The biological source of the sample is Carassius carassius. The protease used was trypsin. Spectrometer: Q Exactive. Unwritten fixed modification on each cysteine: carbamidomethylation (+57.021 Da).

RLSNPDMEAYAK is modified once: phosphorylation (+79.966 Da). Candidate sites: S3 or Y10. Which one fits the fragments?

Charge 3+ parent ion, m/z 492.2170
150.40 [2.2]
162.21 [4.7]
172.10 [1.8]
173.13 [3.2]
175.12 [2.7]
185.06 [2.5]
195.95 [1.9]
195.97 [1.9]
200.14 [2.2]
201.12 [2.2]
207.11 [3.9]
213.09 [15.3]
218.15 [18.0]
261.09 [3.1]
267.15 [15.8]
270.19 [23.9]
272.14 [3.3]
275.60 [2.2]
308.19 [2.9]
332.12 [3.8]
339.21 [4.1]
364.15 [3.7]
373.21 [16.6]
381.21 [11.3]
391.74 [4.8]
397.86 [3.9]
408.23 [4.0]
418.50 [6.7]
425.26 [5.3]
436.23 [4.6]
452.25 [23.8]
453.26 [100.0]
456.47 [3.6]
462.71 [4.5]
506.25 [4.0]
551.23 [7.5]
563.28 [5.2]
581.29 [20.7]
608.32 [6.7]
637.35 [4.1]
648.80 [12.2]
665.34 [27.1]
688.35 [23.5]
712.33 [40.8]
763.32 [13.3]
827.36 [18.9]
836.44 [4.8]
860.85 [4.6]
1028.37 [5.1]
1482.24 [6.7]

Modified at S3: RLS(ph)NPDMEAYAK. Agreement with y4 at 452.25, y5 at 581.29 and y6 at 712.33 is found for S3 but not for Y10.

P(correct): 99%
Fragment annotation:
y2	218.15
y3	381.21
y4	452.25
y5	581.29
y6	712.33
y7	827.36
y8^2	462.71
b2	270.19
b4	551.23
b6	763.32
y2-H2O	200.14
y2-NH3	201.12
y5-H2O	563.28
b3-H3PO4	339.21
b4-H3PO4	453.26
b6-H3PO4	665.34
int(PD)	213.09
int(ME)	261.09
int(MEA)	332.12
int(EAY)	364.15